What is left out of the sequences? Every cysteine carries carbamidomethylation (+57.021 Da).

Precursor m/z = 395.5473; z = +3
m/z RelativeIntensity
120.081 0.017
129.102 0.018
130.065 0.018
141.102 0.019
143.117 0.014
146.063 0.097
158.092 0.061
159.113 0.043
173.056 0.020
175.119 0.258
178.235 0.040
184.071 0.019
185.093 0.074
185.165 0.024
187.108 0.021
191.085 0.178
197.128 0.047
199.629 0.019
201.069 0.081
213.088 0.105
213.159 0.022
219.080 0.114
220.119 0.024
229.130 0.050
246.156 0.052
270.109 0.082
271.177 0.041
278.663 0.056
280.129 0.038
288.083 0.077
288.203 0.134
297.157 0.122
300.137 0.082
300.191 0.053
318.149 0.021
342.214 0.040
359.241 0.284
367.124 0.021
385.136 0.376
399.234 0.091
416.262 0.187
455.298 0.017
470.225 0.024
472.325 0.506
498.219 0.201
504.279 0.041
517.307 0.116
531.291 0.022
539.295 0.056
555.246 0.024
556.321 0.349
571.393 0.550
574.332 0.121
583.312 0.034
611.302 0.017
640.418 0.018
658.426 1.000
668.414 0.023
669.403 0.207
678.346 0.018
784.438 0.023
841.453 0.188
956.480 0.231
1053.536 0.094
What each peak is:
y1	175.119
y2	288.203
y3	416.262
y4	517.307
y5	574.332
b5	498.219
b6	611.302
y1-NH3	158.092
y2-NH3	271.177
y3-NH3	399.234
y5-H2O	556.321
y5-H2O++	278.663
y6-H2O	669.403
y7-H2O	784.438
y8-H2O	841.453
y9-H2O	956.480
y10-H2O	1053.536
a5	470.225
a6	583.312
internal PDG	270.109
internal DGD	288.083
internal PDGD	385.136
Assignment: IPDGDLGTQLR
Certainty: 99%
Mass error: +0.3 ppm

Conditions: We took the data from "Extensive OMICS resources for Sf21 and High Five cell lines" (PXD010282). Organisms in this study: Spodoptera frugiperda and Trichoplusia ni. Cleaved with trypsin. Where isotope peaks gave a fragment's charge, it was converted to its singly charged m/z.